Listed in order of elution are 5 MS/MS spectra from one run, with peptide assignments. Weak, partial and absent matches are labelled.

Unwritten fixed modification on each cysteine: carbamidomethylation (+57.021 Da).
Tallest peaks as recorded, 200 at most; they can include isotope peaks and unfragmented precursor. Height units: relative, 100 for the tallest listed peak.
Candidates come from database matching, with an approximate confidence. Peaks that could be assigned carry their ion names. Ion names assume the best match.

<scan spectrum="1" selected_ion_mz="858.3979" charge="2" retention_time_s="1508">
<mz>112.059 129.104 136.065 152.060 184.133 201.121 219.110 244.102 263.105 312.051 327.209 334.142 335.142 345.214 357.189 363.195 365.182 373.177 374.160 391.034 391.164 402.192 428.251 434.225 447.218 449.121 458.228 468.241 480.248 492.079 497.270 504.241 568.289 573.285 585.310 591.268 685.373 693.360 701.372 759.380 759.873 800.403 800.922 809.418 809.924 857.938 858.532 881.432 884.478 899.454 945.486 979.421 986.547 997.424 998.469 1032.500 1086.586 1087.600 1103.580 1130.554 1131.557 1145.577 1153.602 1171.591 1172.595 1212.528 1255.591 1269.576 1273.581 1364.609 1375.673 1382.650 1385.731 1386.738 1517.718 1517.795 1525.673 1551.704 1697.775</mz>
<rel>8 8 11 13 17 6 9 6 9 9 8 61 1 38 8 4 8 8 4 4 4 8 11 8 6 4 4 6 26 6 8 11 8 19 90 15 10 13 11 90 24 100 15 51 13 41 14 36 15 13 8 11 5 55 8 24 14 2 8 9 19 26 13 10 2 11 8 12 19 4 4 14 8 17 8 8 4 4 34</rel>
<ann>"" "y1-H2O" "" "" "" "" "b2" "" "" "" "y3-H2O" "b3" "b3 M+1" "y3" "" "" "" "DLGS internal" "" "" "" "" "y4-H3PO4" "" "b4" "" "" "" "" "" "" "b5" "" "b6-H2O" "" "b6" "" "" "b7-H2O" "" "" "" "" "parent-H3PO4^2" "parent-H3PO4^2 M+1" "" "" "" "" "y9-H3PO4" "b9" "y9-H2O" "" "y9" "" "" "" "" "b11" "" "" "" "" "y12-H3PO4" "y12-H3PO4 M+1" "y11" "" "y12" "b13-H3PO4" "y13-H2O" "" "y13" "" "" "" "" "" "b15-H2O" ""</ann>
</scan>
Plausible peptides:
1. AFDLGSKPEGTST(ph)PTK [high]
2. AFDLGSKPEGTS(ph)TPTK [very low]
These differ only in where the modification sits.
Measured neutral mass: 1714.781 Da | Stretches of unproven order: A1-F2, P8-E9, G10-T11, S12-T13, P14-K16

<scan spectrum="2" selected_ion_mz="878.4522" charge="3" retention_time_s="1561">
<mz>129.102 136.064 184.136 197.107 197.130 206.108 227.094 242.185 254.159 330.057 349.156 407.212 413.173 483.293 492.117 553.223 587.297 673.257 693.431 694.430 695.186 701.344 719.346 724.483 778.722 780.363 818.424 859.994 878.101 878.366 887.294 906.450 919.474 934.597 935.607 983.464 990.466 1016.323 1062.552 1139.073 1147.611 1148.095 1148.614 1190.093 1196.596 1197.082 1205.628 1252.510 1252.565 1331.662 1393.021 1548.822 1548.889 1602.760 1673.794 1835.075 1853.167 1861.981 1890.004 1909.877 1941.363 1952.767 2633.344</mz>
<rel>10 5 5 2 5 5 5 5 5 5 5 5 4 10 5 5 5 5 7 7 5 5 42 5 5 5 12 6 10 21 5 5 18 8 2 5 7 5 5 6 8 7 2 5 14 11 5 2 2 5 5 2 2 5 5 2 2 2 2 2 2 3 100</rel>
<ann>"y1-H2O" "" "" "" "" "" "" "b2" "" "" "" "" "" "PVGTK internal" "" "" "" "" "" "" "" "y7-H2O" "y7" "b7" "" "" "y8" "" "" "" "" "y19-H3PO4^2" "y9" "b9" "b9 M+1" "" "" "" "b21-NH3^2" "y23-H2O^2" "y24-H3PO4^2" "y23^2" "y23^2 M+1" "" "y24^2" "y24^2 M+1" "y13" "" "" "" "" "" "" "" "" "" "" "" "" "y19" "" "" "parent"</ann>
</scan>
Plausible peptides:
1. LKPVGTKPIPETS(ph)GSAATVPESSTAK [low]
2. LKPVGTKPIPET(ph)SGSAATVPESSTAK [very low]
3. LKPVGTKPIPETSGS(ph)AATVPESSTAK [very low]
These differ only in where the modification sits.
Measured neutral mass: 2632.335 Da

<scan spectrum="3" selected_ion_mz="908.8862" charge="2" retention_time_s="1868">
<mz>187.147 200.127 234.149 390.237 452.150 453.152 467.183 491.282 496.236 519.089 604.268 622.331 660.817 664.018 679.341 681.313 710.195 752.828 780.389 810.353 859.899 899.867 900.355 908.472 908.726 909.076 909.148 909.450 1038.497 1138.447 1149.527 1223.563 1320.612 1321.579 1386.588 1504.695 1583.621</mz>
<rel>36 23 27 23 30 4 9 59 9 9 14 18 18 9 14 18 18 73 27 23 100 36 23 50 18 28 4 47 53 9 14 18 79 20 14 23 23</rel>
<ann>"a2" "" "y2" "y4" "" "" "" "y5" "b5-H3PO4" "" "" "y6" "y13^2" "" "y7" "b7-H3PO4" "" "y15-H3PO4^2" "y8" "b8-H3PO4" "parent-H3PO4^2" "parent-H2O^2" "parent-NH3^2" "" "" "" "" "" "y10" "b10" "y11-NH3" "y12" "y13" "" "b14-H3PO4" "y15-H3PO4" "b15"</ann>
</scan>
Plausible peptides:
1. TIDS(ph)PGQEETGMTGVSK [high]
Measured neutral mass: 1815.758 Da | Stretches of unproven order: T1-S4, G6-Q7, G14-V15, S16-K17

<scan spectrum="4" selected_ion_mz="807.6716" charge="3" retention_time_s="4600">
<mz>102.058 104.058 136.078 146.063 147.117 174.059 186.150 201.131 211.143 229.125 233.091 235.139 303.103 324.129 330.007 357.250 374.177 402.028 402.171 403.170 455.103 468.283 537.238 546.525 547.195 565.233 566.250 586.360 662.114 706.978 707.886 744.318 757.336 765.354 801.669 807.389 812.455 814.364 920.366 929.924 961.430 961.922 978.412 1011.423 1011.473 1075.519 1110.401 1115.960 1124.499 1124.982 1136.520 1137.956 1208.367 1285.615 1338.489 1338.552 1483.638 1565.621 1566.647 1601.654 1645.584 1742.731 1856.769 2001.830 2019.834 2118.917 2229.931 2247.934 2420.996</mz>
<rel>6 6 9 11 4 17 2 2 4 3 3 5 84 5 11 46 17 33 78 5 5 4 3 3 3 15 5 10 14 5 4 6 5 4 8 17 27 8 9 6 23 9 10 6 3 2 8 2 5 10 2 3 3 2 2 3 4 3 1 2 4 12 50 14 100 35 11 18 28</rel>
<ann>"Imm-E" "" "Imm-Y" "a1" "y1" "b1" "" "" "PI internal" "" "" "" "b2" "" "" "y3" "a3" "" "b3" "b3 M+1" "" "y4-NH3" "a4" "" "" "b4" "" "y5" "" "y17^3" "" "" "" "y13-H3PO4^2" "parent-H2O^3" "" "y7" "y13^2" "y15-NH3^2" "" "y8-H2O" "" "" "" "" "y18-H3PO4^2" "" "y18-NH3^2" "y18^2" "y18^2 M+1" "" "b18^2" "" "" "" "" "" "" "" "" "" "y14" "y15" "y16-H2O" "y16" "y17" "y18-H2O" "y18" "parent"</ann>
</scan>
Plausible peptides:
1. (ac)-MEVYNDDTEM(ox)RS(ph)PETQPIK [high]
2. (ac)-MEVYNDDT(ph)EM(ox)RSPETQPIK [very low]
These differ only in where the modification sits.
Protein's organism: Arabidopsis thaliana | Measured neutral mass: 2419.993 Da | Stretches of unproven order: D7-S12, P13-E14, T15-Q16, P17-I18

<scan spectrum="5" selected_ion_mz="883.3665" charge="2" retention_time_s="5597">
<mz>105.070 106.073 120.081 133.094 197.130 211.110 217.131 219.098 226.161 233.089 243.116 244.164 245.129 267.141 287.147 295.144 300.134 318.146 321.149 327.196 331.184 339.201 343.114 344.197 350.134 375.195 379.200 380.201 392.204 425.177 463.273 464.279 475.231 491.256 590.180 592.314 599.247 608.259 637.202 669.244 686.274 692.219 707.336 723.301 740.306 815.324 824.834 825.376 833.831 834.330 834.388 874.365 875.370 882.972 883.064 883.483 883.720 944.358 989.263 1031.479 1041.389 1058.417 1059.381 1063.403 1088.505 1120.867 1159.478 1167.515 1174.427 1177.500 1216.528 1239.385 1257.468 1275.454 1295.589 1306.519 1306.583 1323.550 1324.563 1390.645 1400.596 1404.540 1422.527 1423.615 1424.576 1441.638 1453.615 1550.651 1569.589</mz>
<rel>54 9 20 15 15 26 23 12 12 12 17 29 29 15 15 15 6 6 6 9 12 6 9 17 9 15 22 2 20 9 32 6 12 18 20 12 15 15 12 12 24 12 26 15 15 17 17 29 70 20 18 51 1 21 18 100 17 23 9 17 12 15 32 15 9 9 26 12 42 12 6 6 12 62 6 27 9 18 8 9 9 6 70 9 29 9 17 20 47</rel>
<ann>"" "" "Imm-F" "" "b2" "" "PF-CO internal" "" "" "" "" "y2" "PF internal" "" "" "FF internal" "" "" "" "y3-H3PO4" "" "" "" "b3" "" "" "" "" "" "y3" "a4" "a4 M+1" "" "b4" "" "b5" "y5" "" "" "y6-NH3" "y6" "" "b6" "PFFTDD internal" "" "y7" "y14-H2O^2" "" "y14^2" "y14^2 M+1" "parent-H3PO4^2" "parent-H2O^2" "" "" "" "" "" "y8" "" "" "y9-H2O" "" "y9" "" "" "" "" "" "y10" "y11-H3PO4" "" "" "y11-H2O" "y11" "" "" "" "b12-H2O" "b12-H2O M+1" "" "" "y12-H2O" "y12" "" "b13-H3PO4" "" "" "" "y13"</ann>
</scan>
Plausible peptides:
1. VPFFTDDEESSST(ph)PK [high]
Measured neutral mass: 1764.718 Da | Stretches of unproven order: P14-K15

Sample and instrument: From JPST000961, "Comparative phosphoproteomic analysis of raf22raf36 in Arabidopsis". Organism: Arabidopsis thaliana. The study examines how the Raf-like kinases Raf36 and Raf22, which act downstream of SnRK2 kinases, shape abscisic acid (ABA) signalling in Arabidopsis. Phosphoproteomes of wild-type and raf22raf36-1 double mutant plants were compared to find proteins phosphorylated downstream of these kinases. Digestion protease: trypsin. Acquired on TripleTOF 5600.